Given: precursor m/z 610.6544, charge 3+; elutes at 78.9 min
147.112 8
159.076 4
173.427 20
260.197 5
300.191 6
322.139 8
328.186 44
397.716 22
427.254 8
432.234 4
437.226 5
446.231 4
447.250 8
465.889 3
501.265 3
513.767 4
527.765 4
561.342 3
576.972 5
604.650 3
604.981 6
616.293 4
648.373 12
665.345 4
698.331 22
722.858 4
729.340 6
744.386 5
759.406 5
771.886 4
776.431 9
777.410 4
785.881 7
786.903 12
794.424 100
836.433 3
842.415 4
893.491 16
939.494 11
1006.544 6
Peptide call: TGVKDDKFYQSGMLLK 0.99
Modifications: none | Error: +1.1 ppm | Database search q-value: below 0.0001 | Protein match: Glucan-binding YG repeat protein (ABID13_002364, A0ABV2FXG7) | Organism: Enterocloster citroniae | Neutral mass: 1828.941 Da | Stretches of unproven order: G12-M13
Explained peaks: 147.112 [y1], 260.197 [y2], 561.342 [y5], 648.373 [y6], 776.431 [y7], 939.494 [y8], 665.345 [y11^2], 722.858 [y12^2], 786.903 [y13^2], 836.433 [y14^2], 576.972 [y15^3], 159.076 [b2], 501.265 [b5], 616.293 [b6], 744.386 [b7], 446.231 [b8^2], 527.765 [b9^2], 729.340 [b13^2], 785.881 [b14^2], 842.415 [b15^2], 759.406 [y7-NH3], 437.226 [b8-H2O^2], 604.650 [precursor-H2O^3], 604.981 [precursor-NH3^3]

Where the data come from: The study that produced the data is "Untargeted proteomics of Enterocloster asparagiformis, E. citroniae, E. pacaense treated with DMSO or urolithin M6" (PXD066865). Study of urolithin metabolism by gut Enterocloster species. Cultures of E. asparagiformis, E. citroniae and E. pacaense were treated with urolithin M6 or DMSO vehicle, and untargeted proteomics was used to find proteins induced by the urolithin, leading to a 10-hydroxy urolithin dehydroxylase operon (uxd). Recorded for this sample: material: cell lysate; treatment: vehicle (DMSO); time: 4 h. The peptides come from proteins digested with trypsin. The instrument in this experiment was Orbitrap Fusion.